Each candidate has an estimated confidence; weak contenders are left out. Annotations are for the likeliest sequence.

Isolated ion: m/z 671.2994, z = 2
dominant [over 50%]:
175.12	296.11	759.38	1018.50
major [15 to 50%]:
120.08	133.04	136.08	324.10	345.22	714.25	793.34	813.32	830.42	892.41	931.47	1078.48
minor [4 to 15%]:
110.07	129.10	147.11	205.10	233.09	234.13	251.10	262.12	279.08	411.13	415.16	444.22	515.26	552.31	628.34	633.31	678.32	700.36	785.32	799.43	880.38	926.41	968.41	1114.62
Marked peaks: 175.12 -> y1 +R; 345.22 -> y3 +VA; 759.38 -> y7; 830.42 -> y8 +A; 931.47 -> y9 +T; 1018.50 -> y10 +S; 324.10 -> b2 +C(+57.02)Y; 411.13 -> b3 +S; 133.04 -> a1; 296.11 -> a2; 233.09 -> internal-YS-H2O; 251.10 -> internal-YS; 415.16 -> internal-PMAD; 136.08 -> immonium Y
Assignment: C(+57.02)YSTAPMADVAR (confidence 98%)
PTMs: carbamidomethylation on C1
Error: -0.8 ppm
Cleavages seen: 6 of 11
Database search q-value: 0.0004

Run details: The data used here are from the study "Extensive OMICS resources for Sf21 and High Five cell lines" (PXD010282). Species listed for the study: Spodoptera frugiperda and Trichoplusia ni. Recorded for this sample: strain: Sf21; material: cells; extract: tryptic peptides, high pH reversed-phase prefractionated; method: MaxQuant Andromeda peak list, HCD FTMS. Enzyme: trypsin. The software merged each recognised isotope cluster into one peak at charge 1.